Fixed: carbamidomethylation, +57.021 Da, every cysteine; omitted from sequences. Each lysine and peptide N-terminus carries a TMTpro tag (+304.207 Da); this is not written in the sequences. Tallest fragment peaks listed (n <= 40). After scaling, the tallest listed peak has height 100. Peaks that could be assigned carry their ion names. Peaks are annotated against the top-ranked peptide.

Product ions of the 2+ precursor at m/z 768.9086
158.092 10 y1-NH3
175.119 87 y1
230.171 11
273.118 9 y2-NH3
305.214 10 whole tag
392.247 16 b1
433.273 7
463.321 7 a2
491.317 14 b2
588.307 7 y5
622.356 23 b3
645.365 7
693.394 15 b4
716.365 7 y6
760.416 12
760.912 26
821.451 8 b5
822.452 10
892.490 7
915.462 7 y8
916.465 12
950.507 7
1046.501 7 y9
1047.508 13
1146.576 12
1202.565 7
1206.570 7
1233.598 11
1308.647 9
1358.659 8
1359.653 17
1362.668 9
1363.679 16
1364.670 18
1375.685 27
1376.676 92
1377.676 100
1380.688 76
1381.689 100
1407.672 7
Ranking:
#1 SVMAQQANIDR (99%)
Elemental formula: C57[13C]7H110N18[15N]2O21S | Monoisotopic mass: 1535.8051 Da | Error: -1.6 ppm | Share of listed intensity explained: 27% | Protein's organism: Homo sapiens | Observed mass: 1535.803 Da

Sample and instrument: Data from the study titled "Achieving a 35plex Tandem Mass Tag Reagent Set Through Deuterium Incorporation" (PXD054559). The sample under study is from Homo sapiens. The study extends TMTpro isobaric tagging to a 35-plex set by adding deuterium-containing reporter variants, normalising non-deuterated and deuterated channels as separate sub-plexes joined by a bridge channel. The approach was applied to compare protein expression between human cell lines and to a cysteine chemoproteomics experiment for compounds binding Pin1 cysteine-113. Sample details: material: cells. The protease here was trypsin. The spectra were recorded with HCD fragmentation.